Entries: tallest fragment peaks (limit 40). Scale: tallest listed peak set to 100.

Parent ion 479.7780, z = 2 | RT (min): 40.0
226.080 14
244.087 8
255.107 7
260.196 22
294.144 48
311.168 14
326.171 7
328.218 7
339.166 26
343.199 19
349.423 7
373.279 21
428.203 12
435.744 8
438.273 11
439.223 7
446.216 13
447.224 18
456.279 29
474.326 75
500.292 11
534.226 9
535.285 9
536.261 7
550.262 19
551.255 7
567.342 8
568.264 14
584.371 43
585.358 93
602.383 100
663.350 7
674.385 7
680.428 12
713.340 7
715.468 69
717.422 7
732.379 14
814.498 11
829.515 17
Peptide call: ENIQTLLK (0.99)
PTMs: none
Precursor mass error: -8.4 ppm
Intensity explained: 64%
Cleavages seen: 6 of 7
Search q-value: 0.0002
Protein match: Ankycorbin (RAI14, Q9P0K7)
Residues the ladder does not order: L7-K8
Annotated peaks: 226.08 -> b(2)-H2O, 260.20 -> y(2), 339.17 -> b(3)-H2O, 343.20 -> int IQT, 373.28 -> y(3), 456.28 -> int IQTL, 474.33 -> y(4), 568.26 -> b(5)-H2O, 584.37 -> y(5)-H2O, 585.36 -> y(5)-NH3, 602.38 -> y(5), 715.47 -> y(6), 829.52 -> y(7)

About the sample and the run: The origin of the sample is Homo sapiens. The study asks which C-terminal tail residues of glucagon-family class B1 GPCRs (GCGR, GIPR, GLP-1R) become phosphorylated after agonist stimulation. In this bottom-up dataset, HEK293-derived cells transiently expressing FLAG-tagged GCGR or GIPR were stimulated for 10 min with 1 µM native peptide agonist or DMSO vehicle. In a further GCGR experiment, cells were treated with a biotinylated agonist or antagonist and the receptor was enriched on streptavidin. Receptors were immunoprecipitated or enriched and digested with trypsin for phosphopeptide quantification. Conditions of this sample: strain: FreeStyle 293-F; material: cells; treatment: vehicle (DMSO); time: 10 min. Digestion was done with trypsin.